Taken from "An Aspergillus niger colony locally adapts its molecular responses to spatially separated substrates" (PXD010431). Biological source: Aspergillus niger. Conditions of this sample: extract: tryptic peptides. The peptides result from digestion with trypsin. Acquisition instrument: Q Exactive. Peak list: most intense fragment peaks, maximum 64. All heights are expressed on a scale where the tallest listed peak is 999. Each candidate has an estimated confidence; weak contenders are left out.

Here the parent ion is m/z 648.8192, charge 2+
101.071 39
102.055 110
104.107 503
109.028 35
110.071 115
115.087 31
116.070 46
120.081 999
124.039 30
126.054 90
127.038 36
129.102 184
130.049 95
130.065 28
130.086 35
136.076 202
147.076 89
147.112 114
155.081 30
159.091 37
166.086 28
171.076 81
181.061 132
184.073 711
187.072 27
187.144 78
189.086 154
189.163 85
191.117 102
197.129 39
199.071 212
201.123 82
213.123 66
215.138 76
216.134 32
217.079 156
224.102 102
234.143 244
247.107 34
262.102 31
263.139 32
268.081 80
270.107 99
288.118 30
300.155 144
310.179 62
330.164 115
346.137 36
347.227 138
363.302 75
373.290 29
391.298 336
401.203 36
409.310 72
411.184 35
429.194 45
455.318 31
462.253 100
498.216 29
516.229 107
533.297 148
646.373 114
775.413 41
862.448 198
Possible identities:
1. ESAFSELADISK | 0.99
PTMs: none | Chemical formula: C56H89N13O22 | Precursor error: -0.5 ppm | Intensity explained: 44% | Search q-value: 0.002 | Stretches of unproven order: E1-S2, L7-A8
Peak annotations:
101.071 39 unknown
102.055 110 a1
104.107 503 unknown
109.028 35 unknown
110.071 115 unknown
115.087 31 unknown
116.070 46 unknown
120.081 999 imm. F
124.039 30 unknown
126.054 90 unknown
127.038 36 unknown
129.102 184 y1-H2O
130.049 95 unknown
130.065 28 unknown
130.086 35 y1-NH3
136.076 202 unknown
147.076 89 unknown
147.112 114 y1
155.081 30 unknown
159.091 37 unknown
166.086 28 unknown
171.076 81 unknown
181.061 132 unknown
184.073 711 unknown
187.072 27 unknown
187.144 78 unknown
189.086 154 a2
189.163 85 unknown
191.117 102 unknown
197.129 39 unknown
199.071 212 b2-H2O
201.123 82 unknown
213.123 66 unknown
215.138 76 unknown
216.134 32 y2-H2O
217.079 156 b2
224.102 102 unknown
234.143 244 y2
247.107 34 unknown
262.102 31 unknown
263.139 32 unknown
268.081 80 unknown
270.107 99 b3-H2O
288.118 30 b3
300.155 144 LAD internal
310.179 62 unknown
330.164 115 SEL internal
346.137 36 unknown
347.227 138 y3
363.302 75 unknown
373.290 29 unknown
391.298 336 unknown
401.203 36 SELA internal
409.310 72 unknown
411.184 35 unknown
429.194 45 ELAD internal
455.318 31 unknown
462.253 100 y4
498.216 29 unknown
516.229 107 unknown
533.297 148 unknown
646.373 114 y6
775.413 41 y7
862.448 198 y8